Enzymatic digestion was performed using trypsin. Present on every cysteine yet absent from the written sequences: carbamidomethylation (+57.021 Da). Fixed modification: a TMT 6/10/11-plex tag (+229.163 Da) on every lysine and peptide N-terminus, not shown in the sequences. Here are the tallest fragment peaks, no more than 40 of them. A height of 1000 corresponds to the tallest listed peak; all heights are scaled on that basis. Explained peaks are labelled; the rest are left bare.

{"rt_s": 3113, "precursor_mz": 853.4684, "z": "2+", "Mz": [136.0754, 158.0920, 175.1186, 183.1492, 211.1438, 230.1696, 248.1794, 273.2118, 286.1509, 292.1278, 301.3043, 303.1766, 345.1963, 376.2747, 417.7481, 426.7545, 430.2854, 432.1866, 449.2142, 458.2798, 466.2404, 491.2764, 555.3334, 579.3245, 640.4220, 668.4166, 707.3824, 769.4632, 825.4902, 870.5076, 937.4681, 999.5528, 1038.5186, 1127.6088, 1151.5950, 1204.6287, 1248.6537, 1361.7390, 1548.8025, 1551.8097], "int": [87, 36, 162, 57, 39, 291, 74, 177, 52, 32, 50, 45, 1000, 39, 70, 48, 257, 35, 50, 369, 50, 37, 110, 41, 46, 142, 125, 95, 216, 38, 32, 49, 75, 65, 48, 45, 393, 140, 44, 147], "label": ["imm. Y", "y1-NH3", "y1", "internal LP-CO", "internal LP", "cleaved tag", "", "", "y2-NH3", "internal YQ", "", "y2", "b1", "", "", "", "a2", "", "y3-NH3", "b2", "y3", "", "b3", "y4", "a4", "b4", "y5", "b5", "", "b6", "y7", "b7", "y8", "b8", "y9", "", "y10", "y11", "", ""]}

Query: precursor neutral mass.
1704.922 Da, the result of (m/z minus 1.00728) times 2.

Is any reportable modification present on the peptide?
No, none.

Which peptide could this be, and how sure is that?
DLPITTEQLYQR - very strong, 99%

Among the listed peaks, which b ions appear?
b1, b2, b3, b4, b5, b6, b7 and b8.

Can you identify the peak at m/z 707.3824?
m/z 707.3824 is identified as y5, representing the last 5 residues (QLYQR), charge 1+.

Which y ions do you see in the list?
y1, y2, y3, y4, y5, y7, y8, y9, y10 and y11.